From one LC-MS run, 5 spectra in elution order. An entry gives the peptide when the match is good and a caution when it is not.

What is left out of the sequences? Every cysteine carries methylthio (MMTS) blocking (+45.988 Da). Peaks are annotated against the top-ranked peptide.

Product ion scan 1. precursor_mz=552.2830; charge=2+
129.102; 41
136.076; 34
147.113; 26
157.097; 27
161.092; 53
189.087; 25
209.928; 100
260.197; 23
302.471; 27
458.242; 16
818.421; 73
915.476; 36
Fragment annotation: 147.113 y1; 260.197 y2; 818.421 y7; 915.476 y8; 458.242 y8^2+; 189.087 b2; 129.102 y1-H2O; 161.092 a2
Peptide call: TSPSNDELLK
Assignment confidence: strong
Other contenders: none found

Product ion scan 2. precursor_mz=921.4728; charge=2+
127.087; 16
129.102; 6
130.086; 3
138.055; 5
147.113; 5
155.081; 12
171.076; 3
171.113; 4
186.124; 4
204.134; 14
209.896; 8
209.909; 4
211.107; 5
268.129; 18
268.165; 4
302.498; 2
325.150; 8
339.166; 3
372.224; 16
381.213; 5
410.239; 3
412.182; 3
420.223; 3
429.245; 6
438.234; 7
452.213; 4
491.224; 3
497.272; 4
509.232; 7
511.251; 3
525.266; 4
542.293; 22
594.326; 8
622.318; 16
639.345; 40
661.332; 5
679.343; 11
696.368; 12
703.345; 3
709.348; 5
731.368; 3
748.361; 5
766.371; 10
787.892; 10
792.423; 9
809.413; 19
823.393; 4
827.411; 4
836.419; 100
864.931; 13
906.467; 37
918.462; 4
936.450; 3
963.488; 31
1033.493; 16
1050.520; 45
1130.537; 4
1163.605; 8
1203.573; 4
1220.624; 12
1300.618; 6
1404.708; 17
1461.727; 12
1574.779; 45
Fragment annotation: no assignments
Peptide call: none found

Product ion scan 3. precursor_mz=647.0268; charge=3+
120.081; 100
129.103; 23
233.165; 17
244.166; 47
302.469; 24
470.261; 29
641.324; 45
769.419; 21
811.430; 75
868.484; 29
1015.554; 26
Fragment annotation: 244.166 y2; 470.261 y4; 641.324 y6; 811.430 y8; 769.419 b8; 868.484 b9; 1015.554 b10; 129.103 y1-H2O; 120.081 Imm-F
Peptide call: LKEQGAAAVFIGIGNPEPK
Assignment confidence: strong
Other contenders: none found

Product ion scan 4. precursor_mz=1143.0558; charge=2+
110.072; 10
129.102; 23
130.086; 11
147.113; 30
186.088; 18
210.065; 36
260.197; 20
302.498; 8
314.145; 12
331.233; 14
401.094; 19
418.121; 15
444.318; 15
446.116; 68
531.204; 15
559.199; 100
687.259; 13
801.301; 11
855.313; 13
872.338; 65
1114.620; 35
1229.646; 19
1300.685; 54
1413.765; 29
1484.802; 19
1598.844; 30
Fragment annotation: 147.113 y1; 260.197 y2; 331.233 y3; 444.318 y4; 1114.620 y10; 1229.646 y11; 1300.685 y12; 1413.765 y13; 1484.802 y14; 1598.844 y15; 446.116 b4; 559.199 b5; 687.259 b6; 801.301 b7; 872.338 b8; 129.102 y1-H2O; 130.086 y1-NH3; 855.313 b8-NH3; 418.121 a4; 531.204 a5; 186.088 internal-AN; 314.145 internal-QNA
Peptide call: [Gln->pyro-Glu]-QCANLQNAIADAEQRGELALK
Assignment confidence: very strong
Other contenders: none found

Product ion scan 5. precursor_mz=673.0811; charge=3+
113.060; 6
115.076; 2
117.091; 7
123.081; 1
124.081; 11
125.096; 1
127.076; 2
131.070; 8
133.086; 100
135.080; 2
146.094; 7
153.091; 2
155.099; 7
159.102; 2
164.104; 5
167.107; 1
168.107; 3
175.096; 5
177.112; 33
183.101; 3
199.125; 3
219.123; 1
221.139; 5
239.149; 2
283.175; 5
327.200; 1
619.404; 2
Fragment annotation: no assignments
Peptide call: unknown

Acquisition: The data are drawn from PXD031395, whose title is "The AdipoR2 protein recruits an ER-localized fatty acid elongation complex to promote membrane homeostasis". The study covers Caenorhabditis elegans and Homo sapiens. Anti-HA immunoprecipitation, glycine elution; FASP (worms) or S-Trap (HEK293) trypsin digestion, C18 desalting; nanoLC C18 reversed-phase, data-dependent acquisition on Q Exactive HF (HCD) or Orbitrap Fusion (CID, ion trap); Proteome Discoverer/Mascot search. Proteins were digested with trypsin. Fragmentation type: HCD.